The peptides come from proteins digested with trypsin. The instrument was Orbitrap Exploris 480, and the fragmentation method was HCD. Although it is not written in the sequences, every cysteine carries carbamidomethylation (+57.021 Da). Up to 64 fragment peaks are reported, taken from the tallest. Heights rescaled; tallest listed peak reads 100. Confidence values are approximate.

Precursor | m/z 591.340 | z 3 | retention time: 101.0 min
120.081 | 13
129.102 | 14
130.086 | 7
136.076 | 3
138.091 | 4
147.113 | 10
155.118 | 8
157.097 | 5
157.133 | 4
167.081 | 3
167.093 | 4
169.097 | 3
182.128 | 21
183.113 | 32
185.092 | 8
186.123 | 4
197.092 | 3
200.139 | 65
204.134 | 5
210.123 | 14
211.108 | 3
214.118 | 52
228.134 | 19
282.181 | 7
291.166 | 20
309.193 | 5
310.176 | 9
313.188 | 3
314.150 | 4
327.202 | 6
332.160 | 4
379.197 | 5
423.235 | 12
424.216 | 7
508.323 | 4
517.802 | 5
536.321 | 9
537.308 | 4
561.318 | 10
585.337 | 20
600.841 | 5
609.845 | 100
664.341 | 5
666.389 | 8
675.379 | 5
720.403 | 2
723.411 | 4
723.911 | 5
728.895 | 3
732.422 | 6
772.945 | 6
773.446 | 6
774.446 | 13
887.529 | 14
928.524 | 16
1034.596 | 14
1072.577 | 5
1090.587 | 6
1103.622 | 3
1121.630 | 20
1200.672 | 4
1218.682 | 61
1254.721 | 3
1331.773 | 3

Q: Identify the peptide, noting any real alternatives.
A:
1) QVVNIPSFIVRLDSGK | firm, 99%

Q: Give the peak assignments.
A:
| m/z | ion |
|---|---|
| 609.845 | y11++ |
| 200.139 | a2 |
| 1218.682 | y11 |
| 214.118 | internal VN |
| 1121.630 | y10 |
| 291.166 | y3 |
| 585.337 | prec-H2O+++ |
| 228.134 | b2 |
| 210.123 | b2-H2O |
| 887.529 | y8 |
| 129.102 | y1-H2O |
| 1034.596 | y9 |
| 774.446 | y7 |
| 120.081 | immonium F |
| 423.235 | b4-H2O |
| 147.113 | y1 |
| 561.318 | y10++ |
| 310.176 | b3-NH3 |
| 536.321 | b5-H2O |
| 185.092 | internal PS |
| 666.389 | y12++ |
| 424.216 | b4-NH3 |
| 130.086 | y1-NH3 |
| 773.446 | y14++ isotope |
| 327.202 | b3 |
| 772.945 | y14++ |
| 732.422 | b13-H2O++ |
| 675.379 | y6 |
| 600.841 | y11-H2O++ |
| 204.134 | y2 |
| 517.802 | y9++ |
| 157.097 | internal PS-CO |
| 309.193 | b3-H2O |
| 723.911 | y13++ isotope |
| 186.123 | y2-H2O |
| 723.411 | y13++ |
| 537.308 | b5-NH3 |
| 332.160 | internal PSF |
| 1200.672 | y11-H2O |
| 314.150 | internal PSF-H2O |
| 211.108 | b2-NH3 |
| 313.188 | internal VVN |
| 167.081 | internal PS-H2O |
| 1331.773 | y12 |
| 1103.622 | y10-H2O |
| 720.403 | b7-H2O |

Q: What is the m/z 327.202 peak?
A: The signal at m/z 327.202 is annotated b3: the first 3 residues (QVV), charge 1+.

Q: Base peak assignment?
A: The peak at m/z 609.845 is assigned to y11++, which represents the last 11 residues (PSFIVRLDSGK), charge 2+.

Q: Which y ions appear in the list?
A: y1, y2, y3, y6, y7, y8, y9, y10, y11, y12, y13 and y14.